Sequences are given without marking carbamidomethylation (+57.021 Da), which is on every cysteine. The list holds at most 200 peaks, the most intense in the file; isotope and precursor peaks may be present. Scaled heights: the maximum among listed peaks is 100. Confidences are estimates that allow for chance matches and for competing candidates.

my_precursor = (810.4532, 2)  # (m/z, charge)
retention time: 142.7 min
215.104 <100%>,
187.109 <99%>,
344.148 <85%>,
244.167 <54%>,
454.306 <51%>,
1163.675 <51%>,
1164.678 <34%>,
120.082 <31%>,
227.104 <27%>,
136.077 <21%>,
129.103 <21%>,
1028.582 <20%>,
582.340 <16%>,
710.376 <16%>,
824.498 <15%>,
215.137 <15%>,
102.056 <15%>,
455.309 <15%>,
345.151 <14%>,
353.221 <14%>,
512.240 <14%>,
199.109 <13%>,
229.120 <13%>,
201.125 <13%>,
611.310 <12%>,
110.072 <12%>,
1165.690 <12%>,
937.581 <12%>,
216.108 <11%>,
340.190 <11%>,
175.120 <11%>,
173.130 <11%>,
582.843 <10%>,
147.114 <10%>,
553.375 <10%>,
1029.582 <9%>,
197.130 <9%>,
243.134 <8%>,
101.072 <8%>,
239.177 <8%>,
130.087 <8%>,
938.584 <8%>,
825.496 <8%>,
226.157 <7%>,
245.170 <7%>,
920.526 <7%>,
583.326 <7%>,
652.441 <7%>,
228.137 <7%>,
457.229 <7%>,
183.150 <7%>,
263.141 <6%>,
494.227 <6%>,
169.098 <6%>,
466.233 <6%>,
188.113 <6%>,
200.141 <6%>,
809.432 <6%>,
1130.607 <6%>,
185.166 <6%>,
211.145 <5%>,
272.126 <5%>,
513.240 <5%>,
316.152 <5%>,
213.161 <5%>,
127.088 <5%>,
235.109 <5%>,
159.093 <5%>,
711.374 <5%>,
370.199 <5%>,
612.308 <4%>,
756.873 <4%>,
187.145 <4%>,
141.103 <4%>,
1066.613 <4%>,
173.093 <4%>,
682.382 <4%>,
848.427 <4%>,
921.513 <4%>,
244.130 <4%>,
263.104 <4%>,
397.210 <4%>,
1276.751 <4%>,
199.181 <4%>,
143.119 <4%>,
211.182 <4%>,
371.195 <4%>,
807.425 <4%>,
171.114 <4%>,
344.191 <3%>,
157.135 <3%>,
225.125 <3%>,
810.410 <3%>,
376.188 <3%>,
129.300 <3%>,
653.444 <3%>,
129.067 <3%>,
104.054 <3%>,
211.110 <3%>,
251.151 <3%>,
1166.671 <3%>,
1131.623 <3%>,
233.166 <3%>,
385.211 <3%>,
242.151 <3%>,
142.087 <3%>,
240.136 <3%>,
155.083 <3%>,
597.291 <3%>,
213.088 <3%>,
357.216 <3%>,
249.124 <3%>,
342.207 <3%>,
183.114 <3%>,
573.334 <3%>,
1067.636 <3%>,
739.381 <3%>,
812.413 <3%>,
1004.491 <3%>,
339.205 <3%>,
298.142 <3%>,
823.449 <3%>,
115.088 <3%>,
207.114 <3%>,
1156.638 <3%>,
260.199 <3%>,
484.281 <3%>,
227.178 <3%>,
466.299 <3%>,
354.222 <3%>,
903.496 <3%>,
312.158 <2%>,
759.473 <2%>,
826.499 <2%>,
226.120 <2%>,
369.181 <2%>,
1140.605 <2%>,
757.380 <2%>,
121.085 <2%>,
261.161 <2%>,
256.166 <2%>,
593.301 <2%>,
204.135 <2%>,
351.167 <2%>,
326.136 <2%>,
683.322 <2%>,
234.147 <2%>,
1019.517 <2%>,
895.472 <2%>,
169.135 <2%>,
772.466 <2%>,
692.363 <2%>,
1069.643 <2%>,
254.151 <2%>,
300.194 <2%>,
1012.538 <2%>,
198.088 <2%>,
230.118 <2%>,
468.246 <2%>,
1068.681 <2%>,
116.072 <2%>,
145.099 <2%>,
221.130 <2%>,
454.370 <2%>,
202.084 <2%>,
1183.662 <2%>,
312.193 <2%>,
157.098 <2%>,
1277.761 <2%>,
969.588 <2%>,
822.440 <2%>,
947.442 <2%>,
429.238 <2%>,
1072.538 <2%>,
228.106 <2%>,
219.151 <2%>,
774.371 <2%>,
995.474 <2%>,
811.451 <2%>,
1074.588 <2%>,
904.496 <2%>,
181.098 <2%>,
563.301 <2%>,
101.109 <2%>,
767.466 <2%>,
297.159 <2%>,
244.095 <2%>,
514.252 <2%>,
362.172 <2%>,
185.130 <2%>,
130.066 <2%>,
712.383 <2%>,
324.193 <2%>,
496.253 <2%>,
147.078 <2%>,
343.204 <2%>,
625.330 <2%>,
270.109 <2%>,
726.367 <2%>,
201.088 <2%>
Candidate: DVELPELGDVVPLPK
Chance of being right: 0.99
Next best: none
Mods: none; Precursor mass error: +6.2 ppm; Share of listed intensity explained: 62%; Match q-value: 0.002; Protein match: Coatomer subunit alpha (CAALFM_C301720CA, A0A1D8PJB0); Protein positions: 795-809; Order not fixed by the main ion series: D1-V2, P12-L13
What each peak is: K immonium (101.109), E immonium (102.056), y1-H2O (129.103), y1-NH3 (130.087), int(LG-CO) (143.119), y1 (147.114), int(VP-CO) (169.135), int(LG) (171.114), int(LP-CO) (183.150), a2 (187.109), a2 M+1 (188.113), int(VP) (197.130), int(PE-CO) (199.109), int(VE-CO) (201.125), int(VE-H2O) (211.110), int(LP) (211.145), b2 (215.104), b2 M+1 (216.108), int(EL-H2O) (225.125), y2-H2O (226.157), int(PE) (227.104), int(PE) M+1 (228.106), int(VE) (229.120), int(EL) (243.134), y2 (244.167), y2 M+1 (245.170), int(GDV) (272.126), a3 (316.152), int(VEL-H2O) (324.193), b3-H2O (326.136), int(ELP) (340.190), int(VEL) (342.207), b3 (344.148), b3 M+1 (345.151), int(GDVV) (371.195), int(LGDV) (385.211), int(PELG) (397.210), a4 (429.238), y4 (454.306), y4 M+1 (455.309), b4 (457.229), int(PELGD) (512.240), int(PELGD) M+1 (513.240), y5 (553.375), y11-H2O++ (573.334), y11++ (582.340), y11++ M+1 (582.843), int(PELGDV) (611.310), int(PELGDV) M+1 (612.308), y6 (652.441), y6 M+1 (653.444), b6 (683.322), y7 (767.466), y8 (824.498), y8 M+1 (825.496), y8 M+2 (826.499), y9 (937.581), y9 M+1 (938.584), y10 (1066.613), y11 (1163.675), y11 M+1 (1164.678), y11 M+2 (1165.690), y12 (1276.751), y12 M+1 (1277.761)

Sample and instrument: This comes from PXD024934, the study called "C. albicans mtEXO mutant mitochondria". This sample is of Candida albicans origin. Recorded for this sample: material: isolated mitochondria; extract: FASP trypsin digest. Enzyme: trypsin. The spectra come from LTQ Orbitrap Elite, and fragmentation was by HCD.